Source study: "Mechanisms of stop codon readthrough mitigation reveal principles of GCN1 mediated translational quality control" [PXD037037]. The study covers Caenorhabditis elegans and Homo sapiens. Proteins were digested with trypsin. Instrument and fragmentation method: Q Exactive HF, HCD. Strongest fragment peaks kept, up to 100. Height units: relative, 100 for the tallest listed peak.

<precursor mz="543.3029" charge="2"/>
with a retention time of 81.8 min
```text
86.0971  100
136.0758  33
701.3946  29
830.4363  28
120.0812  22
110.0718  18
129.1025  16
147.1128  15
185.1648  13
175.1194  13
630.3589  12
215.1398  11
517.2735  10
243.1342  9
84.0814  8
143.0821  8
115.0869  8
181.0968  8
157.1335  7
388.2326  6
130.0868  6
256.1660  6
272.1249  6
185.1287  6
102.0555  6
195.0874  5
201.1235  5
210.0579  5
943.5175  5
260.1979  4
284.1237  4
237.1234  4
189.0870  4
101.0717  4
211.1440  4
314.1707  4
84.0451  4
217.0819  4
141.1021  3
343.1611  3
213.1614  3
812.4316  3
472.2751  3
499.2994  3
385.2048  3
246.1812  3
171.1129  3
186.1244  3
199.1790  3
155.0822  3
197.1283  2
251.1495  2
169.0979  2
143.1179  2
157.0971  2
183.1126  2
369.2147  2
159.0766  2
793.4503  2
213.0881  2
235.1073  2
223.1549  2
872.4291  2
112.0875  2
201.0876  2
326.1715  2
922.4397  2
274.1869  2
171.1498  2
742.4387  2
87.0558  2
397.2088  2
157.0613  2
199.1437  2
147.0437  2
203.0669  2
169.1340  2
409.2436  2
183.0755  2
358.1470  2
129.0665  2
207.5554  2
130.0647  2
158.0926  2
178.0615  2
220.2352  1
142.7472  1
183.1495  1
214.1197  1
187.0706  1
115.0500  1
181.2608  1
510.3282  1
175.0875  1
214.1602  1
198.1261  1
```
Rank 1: AAIEALENVR
Chance of being right: 0.99
Modified residues: none; Share of listed intensity explained: 51%; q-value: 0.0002; Source protein: p-GlycoProtein related (pgp-5, Q17645); Precursor neutral mass: 1084.591 Da
Annotated peaks: immonium E-H2O 84.0451, immonium L/I 86.0971, immonium N 87.0558, immonium E 102.0555, immonium R-NH3 112.0875, a2 115.0869, b2 143.0821, int. AI-CO 157.1335, y1-NH3 158.0926, y1 175.1194, int. EA-H2O 183.0755, int. AI 185.1287, int. NV-CO 186.1244, int. EA 201.0876, int. NV 214.1197, int. IE-CO 215.1398, int. IE 243.1342, b3 256.1660, y2 274.1869, int. AIE 314.1707, int. ENV 343.1611, b4 385.2048, y3 388.2326, y4 517.2735, y5 630.3589, y6 701.3946, y7-H2O 812.4316, y7 830.4363, y8 943.5175